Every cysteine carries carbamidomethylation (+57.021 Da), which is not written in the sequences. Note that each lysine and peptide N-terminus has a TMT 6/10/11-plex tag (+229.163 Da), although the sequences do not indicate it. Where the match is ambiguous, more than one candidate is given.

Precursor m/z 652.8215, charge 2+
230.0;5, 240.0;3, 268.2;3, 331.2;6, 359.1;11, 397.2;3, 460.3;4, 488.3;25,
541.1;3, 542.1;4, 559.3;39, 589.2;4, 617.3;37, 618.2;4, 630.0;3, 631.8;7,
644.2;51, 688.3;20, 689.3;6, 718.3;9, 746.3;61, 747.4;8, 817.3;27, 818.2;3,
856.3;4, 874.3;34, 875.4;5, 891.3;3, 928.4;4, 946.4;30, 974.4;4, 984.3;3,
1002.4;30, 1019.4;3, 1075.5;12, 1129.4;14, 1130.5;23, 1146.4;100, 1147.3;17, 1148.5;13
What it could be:
1. EEEEQQQR - very high, 99%
PTMs: only the fixed ones
Mass error: +5.9 ppm
Intensity explained: 70%
Bonds covered: 7 of 7
Taxon: Escherichia coli
Peak annotations:
- b4, 746.3
- parent-H2O++, 644.2
- y4, 559.3
- b3, 617.3
- b5, 874.3
- b6, 1002.4
- y7, 946.4
- y6, 817.3
- b2, 488.3
- b7, 1130.5
- y5, 688.3
- b1, 359.1
- a4, 718.3
- b4 isotope, 747.4
- a1, 331.2
- y5 isotope, 689.3
- b5 isotope, 875.4
- a2, 460.3
- y7-H2O, 928.4
- b5-H2O, 856.3
- a3, 589.2
- a6, 974.4
- b3 isotope, 618.2
- b6-H2O, 984.3
- y6 isotope, 818.2

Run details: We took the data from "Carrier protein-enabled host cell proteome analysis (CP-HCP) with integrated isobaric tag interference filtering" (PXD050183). Source species: Escherichia coli. Conditions of this sample: strain: DH5-alpha; material: cell lysate digest; medium: LB broth. Protein cleavage by trypsin. Instrument: Orbitrap Fusion (fragmentation by CID). Low-resolution MS/MS; allow 0.5 m/z on fragment masses.